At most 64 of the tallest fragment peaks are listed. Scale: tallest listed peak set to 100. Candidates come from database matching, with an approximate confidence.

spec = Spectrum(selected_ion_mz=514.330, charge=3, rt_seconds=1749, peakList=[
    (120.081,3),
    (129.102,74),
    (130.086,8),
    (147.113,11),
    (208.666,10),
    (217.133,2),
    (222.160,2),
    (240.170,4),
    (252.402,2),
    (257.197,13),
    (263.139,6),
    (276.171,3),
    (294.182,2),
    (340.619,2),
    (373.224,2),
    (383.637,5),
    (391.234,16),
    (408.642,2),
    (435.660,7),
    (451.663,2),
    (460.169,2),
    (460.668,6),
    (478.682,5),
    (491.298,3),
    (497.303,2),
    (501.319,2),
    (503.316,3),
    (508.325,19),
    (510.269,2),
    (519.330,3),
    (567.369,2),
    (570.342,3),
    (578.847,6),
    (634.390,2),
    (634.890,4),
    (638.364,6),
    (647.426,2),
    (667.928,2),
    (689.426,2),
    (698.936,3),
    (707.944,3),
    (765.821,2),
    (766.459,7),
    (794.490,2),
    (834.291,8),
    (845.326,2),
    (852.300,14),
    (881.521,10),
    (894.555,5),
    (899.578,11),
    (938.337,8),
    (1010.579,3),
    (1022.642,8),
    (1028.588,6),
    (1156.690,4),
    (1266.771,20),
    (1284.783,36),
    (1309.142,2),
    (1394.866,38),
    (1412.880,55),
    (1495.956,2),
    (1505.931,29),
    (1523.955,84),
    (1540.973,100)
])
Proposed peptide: KKKKFSFKKPFK, 0.99
Modifications: none; Formula: C77H125N19O14; Intensity explained: 66%; Bonds covered: 11 of 11; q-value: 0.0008; Protein match: MARCKS-related protein (MARCKSL1, P49006); Residues: 88-99; Protein's organism: Homo sapiens; Residues the ladder does not order: none
Peaks accounted for: 1540.973 = precursor, 129.102 = b2^2, 1412.880 = y11, 1394.866 = b11, 1284.783 = y10, 1266.771 = y10-18, 508.325 = precursor-18^3, 391.234 = y3, 257.197 = b2, 147.113 = y1, 881.521 = y7, 130.086 = y1-17, 1022.642 = b8, 1028.588 = y8, 578.847 = y9^2, 894.555 = b7, 240.170 = b2-17, 1156.690 = y9, 1010.579 = y8-18, 519.330 = y4, 570.342 = y9-17^2, 503.316 = b8-17^2, 491.298 = internal-KKFS, 276.171 = y2-18, 120.081 = imm(F), 689.426 = b11-17^2, 501.319 = y4-18, 294.182 = y2, 373.224 = y3-18, 794.490 = y6, 510.269 = internal-KFSF, 647.426 = y5, 567.369 = b9-17^2, 634.390 = y10-17^2

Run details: Origin (species): Homo sapiens. Sample details: material: ovarian tumor tissue; clinical group: high-grade serous ovarian carcinoma; extract: MHC class I immunoprecipitated peptides (W6/32). Prep note: protease digestion skipped. The peptides were measured on Q Exactive HF.